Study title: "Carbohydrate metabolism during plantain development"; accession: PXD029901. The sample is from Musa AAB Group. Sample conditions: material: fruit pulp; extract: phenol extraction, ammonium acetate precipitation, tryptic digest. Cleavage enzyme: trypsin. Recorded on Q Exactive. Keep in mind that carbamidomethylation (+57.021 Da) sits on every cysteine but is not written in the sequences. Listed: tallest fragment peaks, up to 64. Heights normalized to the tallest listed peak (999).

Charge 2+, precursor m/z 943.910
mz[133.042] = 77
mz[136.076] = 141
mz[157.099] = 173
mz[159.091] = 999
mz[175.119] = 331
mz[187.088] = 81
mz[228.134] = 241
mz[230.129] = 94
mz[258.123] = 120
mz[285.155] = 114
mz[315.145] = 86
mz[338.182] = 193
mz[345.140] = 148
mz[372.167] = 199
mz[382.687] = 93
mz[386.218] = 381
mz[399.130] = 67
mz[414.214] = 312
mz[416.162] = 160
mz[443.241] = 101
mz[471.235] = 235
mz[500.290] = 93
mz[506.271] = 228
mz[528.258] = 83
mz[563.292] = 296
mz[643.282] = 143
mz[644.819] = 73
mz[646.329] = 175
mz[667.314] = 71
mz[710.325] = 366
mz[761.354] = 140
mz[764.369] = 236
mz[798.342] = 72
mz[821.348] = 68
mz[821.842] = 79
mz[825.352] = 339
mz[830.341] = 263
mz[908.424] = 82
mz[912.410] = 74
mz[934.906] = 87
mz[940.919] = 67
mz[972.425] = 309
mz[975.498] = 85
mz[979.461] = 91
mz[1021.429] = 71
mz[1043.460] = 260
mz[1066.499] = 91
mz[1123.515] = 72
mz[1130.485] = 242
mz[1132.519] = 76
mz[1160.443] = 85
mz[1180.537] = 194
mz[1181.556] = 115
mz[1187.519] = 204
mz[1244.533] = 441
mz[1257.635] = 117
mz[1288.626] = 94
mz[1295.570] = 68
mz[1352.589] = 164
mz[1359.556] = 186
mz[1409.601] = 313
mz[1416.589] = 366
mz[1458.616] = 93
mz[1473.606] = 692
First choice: VGAWGGN[+0.9840]GGSAFDM[+15.9949]GPAYR
Est. probability: 0.99
PTMs: deamidation on N7 and oxidation on M14
Chemical formula: C82H115N23O27S
Calculated mass: 1885.8053 Da
Explained intensity: 83%
Bond coverage: 16 of 18
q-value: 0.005
Measured neutral mass: 1885.805 Da
Order taken from the database: V1-G2, P16-A17
Annotation:
136.076,imm. Y
157.099,b2
159.091,imm. W
175.119,y1
228.134,b3
230.129,internal AW-CO
258.123,internal AW
315.145,internal GAW
338.182,y2
372.167,internal GAWG
386.218,a4
414.214,b4
443.241,a5
471.235,b5
506.271,y4
528.258,b6
563.292,y5
643.282,b7
646.329,y6-CH4SO
710.325,y6
761.354,y7-CH4SO
798.342,y16-CH4SO^2
821.348,y16-H2O^2
821.842,y16-NH3^2
825.352,y7
830.341,y16^2
908.424,y8-CH4SO
934.906,prec-H2O^2
972.425,y8
979.461,y9-CH4SO
1043.460,y9
1066.499,y10-CH4SO
1123.515,y11-CH4SO
1130.485,y10
1160.443,b13-NH3
1180.537,y12-CH4SO
1187.519,y11
1244.533,y12
1295.570,y13-CH4SO
1352.589,y14-CH4SO
1359.556,y13
1409.601,y15-CH4SO
1416.589,y14
1473.606,y15